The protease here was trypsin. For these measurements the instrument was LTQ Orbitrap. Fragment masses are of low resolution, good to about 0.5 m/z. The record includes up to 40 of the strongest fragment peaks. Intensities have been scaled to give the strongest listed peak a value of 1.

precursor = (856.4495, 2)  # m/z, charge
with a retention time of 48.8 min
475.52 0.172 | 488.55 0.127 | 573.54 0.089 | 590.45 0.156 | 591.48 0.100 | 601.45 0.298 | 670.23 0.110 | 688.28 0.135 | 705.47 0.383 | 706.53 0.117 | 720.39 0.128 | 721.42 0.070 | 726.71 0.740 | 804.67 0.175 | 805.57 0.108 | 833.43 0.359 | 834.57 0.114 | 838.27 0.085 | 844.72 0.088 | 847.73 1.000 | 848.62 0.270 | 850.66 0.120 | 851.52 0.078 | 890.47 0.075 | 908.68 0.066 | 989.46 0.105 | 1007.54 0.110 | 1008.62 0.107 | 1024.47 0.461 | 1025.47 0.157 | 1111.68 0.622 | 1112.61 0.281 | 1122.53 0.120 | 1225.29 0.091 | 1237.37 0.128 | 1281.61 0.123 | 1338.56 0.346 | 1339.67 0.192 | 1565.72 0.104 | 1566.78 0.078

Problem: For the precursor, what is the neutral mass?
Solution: First m/z − 1.00728, then × 2: 1710.884 Da.

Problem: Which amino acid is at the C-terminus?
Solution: That is lysine (K).

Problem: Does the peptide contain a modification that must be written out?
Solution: Negative.

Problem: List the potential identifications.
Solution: LFIGGLSYGVDDQSLK - confident, 99%

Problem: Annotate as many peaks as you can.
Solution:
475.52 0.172 y4 | 488.55 0.127 b5 | 573.54 0.089 a6 | 590.45 0.156 y5 | 591.48 0.100 unknown | 601.45 0.298 b6 | 670.23 0.110 b7-H2O or y13++ | 688.28 0.135 b7 or y6-NH3 | 705.47 0.383 y6 | 706.53 0.117 y6 13C | 720.39 0.128 unknown | 721.42 0.070 unknown | 726.71 0.740 y14++ | 804.67 0.175 y7 | 805.57 0.108 y7 13C | 833.43 0.359 b8-H2O | 834.57 0.114 b8-H2O 13C | 838.27 0.085 unknown | 844.72 0.088 unknown | 847.73 1.000 prec-H2O++ | 848.62 0.270 unknown | 850.66 0.120 unknown | 851.52 0.078 unknown | 890.47 0.075 b9-H2O | 908.68 0.066 b9 | 989.46 0.105 b10-H2O | 1007.54 0.110 b10 | 1008.62 0.107 unknown | 1024.47 0.461 y9 | 1025.47 0.157 y9 13C | 1111.68 0.622 y10 | 1112.61 0.281 y10 13C | 1122.53 0.120 b11 | 1225.29 0.091 unknown | 1237.37 0.128 unknown | 1281.61 0.123 y12 | 1338.56 0.346 y13 | 1339.67 0.192 y13 13C | 1565.72 0.104 b15 | 1566.78 0.078 b15 13C

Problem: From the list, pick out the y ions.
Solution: y4, y5, y6, y7, y9, y10, y12, y13 and y14.

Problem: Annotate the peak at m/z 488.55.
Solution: Ion: b5. m/z: 488.55. Corresponds to the first 5 residues (LFIGG), charge 1+.